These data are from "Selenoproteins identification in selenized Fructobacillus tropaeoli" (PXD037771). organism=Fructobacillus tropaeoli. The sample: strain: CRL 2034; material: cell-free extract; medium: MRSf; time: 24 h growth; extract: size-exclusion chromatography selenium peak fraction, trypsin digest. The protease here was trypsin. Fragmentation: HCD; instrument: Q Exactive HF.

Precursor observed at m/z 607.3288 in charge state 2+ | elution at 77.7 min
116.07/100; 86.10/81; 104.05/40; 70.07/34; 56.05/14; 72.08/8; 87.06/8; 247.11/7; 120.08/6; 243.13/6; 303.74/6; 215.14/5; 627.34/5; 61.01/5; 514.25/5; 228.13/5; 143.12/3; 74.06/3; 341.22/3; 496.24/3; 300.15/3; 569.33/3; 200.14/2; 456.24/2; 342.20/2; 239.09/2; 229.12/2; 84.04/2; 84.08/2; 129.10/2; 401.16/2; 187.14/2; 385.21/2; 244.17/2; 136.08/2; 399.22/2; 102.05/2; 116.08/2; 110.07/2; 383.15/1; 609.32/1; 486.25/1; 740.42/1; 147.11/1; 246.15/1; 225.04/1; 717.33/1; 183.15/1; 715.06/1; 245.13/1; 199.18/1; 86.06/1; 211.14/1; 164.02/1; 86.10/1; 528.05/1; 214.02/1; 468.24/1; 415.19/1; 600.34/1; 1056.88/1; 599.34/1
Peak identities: y1 +P = 116.07; y2 +M = 247.11; b2 +IE = 243.13; b3 +G = 300.15; b4 +V = 399.22; b5 +D = 514.25; b6 +L = 627.34; b7 +I = 740.42; b5-H2O = 496.24; b6-H2O = 609.32; a2 = 215.14; a5 = 486.25; a6 = 599.34; int(IN-CO) = 200.14; int(IN) = 228.13; int(DL) = 229.12; int(LM) = 245.13; int(LIN) = 341.22; int(DLI) = 342.20; int(GVDL) = 385.21; int(EGVD) = 401.16; int(DLIN) = 456.24; immonium P = 70.07; immonium V = 72.08; immonium E-H2O = 84.04; immonium L/I = 86.10; immonium N = 87.06; immonium E = 102.05; immonium M = 104.05
Best candidate: IEGVDLINLMP 0.99
Modifications: none; Formula: C54H92N12O17S; Monoisotopic mass: 1212.6424 Da; Error: +0.5 ppm; Bonds covered: 8 of 10; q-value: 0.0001; Protein match: UDP-N-acetylglucosamine 1-carboxyvinyltransferase (murA, A0A3F3H0B8); Position in protein: 418-428; Taxon: Fructobacillus tropaeoli; Neutral mass: 1212.643 Da; Order not fixed by the main ion series: I1-E2, N8-L9